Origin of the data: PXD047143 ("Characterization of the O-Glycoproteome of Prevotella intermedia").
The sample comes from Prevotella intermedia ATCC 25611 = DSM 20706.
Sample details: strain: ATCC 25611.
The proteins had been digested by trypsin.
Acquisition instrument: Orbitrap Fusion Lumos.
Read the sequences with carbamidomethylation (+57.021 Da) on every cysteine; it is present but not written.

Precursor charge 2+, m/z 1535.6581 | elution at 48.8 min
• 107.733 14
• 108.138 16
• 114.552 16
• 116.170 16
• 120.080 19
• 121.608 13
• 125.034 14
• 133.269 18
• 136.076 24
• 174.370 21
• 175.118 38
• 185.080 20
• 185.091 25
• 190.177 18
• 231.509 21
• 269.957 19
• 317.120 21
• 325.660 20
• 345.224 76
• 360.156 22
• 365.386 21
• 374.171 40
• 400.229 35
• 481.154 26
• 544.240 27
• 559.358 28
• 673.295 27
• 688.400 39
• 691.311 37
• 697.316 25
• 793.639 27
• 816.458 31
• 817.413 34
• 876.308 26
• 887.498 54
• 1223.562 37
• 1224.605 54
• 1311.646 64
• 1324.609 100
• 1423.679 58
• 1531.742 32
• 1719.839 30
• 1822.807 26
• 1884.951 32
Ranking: {"SPFETFYM[Oxidation]GGDGM[Oxidation]SGYSSSYAQETIGLR": "fairly high"}
Molecular formula: C133H192N32O48S2
Calculated mass: 3069.3008 Da
Explained intensity: 45%
Bonds covered: 11 of 27
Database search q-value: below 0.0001
Observed mass: 3069.302 Da
Stretches of unproven order: S1-P2, F3-D11, G12-S14, G15-Y16, S18-Y20, T24-I25, G26-L27
Peaks accounted for: 175.118 = y1 | 345.224 = y3 | 559.358 = y5 | 688.400 = y6 | 816.458 = y7 | 887.498 = y8 | 1224.605 = y11 | 1311.646 = y12 | 1531.742 = y14 | 1822.807 = y17 | 185.091 = b2 | 544.240 = b5-18 | 691.311 = b6-18 | 374.171 = internal PFE | 120.080 = imm. F | 136.076 = imm. Y